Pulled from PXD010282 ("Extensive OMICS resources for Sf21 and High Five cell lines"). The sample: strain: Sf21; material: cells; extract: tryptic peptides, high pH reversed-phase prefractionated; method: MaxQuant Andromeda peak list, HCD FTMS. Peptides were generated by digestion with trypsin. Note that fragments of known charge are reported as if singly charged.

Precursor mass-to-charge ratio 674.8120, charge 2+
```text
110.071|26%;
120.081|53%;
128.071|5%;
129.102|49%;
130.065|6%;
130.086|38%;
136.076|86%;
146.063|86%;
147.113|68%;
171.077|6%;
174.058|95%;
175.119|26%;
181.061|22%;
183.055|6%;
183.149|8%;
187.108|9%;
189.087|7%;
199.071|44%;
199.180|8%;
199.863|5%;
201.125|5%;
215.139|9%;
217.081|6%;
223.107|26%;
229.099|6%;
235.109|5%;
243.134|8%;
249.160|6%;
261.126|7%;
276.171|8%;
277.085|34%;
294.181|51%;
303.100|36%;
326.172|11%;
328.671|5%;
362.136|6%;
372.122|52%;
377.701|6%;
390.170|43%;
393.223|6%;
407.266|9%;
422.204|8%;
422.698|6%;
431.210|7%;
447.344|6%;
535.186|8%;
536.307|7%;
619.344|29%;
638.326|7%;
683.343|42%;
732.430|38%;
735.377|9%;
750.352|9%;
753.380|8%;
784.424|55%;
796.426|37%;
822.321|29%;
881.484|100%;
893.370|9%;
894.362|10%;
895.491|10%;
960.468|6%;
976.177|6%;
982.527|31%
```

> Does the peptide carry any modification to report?
Yes, this peptide carries acetylation on the N-terminus and oxidation on M6.

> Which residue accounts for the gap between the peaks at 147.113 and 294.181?
Difference 147.068, in line with phenylalanine (F) (residue mass 147.068).

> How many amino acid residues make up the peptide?
Residue count: 10.

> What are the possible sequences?
(ac)-MESYIM(ox)ELFK
Estimated confidence: confident

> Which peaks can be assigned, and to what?
147.113 (y1) | 294.181 (y2) | 407.266 (y3) | 536.307 (y4) | 683.343 (y5) | 796.426 (y6) | 174.058 (b1) | 303.100 (b2) | 129.102 (y1-H2O) | 130.086 (y1-NH3) | 276.171 (y2-H2O) | 619.344 (y5-CH4SO) | 732.430 (y6-CH4SO) | 895.491 (y7-CH4SO) | 982.527 (y8-CH4SO) | 372.122 (b3-H2O) | 535.186 (b4-H2O) | 146.063 (a1) | 362.136 (a3) | 189.087 (int ES-CO) | 199.071 (int ES-H2O) | 215.139 (int EL-CO) | 217.081 (int ES) | 243.134 (int EL) | 261.126 (int IM(ox)) | 277.085 (int M(ox)E) | 390.170 (int IM(ox)E) | 120.081 (imm. F) | 136.076 (imm. Y)

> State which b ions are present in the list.
b1 and b2.